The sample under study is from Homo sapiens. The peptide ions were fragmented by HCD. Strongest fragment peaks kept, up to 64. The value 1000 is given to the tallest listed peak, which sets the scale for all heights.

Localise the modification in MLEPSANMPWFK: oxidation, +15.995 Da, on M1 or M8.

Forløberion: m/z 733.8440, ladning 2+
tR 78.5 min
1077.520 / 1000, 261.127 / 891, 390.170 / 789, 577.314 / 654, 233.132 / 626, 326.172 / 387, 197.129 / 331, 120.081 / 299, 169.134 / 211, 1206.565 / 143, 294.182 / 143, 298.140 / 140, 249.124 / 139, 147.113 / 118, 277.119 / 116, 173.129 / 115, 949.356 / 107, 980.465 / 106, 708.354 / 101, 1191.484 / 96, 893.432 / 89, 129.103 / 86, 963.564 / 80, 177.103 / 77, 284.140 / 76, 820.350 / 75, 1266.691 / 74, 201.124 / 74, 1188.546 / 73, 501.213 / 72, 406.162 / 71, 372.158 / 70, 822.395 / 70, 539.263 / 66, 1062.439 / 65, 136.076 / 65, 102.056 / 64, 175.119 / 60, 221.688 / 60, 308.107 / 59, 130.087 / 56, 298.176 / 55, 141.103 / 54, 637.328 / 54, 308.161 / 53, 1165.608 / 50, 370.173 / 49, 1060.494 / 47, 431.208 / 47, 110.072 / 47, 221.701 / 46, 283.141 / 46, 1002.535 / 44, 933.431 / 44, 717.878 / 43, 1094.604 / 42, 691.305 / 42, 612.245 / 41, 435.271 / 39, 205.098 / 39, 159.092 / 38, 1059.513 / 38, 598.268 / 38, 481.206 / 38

With the modification at M1, the peptide reads M(+15.99)LEPSANMPWFK. Modification at M1 explains b2 at 261.127, b3 at 390.170 and y9 at 1077.520; modification at M8 does not.

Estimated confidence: very strong
Peak assignments:
Imm-E 102.056
Imm-F 120.081
y1-H2O 129.103
y1-NH3 130.087
y1 147.113
Imm-W 159.092
b2-CH4SO 197.129
a2 233.132
b2 261.127
internal PW 284.140
y2 294.182
b3-CH4SO 326.172
internal PSAN 370.173
b3-H2O 372.158
b3 390.170
internal PWF 431.208
internal PSANM 501.213
y9++ 539.263
y4 577.314
internal PSANMP 598.268
y5 708.354
y6 822.395
y7 893.432
y8 980.465
y9-H2O 1059.513
y9-NH3 1060.494
y9 1077.520
y10-H2O 1188.546
y10 1206.565